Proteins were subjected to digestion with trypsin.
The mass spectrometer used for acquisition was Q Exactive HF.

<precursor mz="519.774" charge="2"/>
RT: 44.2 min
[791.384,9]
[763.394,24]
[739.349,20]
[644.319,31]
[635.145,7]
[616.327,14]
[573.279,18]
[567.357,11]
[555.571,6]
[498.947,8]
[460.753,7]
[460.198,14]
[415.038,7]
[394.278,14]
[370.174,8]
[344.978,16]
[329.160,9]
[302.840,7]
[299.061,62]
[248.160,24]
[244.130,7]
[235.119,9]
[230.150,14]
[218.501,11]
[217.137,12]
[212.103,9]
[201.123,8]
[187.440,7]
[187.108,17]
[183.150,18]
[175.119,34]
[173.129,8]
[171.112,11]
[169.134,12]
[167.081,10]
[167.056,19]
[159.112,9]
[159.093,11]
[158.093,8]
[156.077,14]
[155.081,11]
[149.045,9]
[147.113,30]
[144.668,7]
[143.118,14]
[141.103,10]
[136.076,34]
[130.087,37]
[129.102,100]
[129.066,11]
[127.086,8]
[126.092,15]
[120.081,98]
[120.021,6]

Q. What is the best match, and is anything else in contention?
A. RGDMIAFTK (confident)

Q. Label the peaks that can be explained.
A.
120.081 → immonium F
129.102 → y(1)-H2O+
130.087 → y(1)-NH3+
147.113 → y(1)+
230.150 → y(2)-H2O+
248.160 → y(2)+
329.160 → b(3)+
460.198 → b(4)+
573.279 → b(5)+
616.327 → a(6)+
644.319 → b(6)+
763.394 → a(7)+
791.384 → b(7)+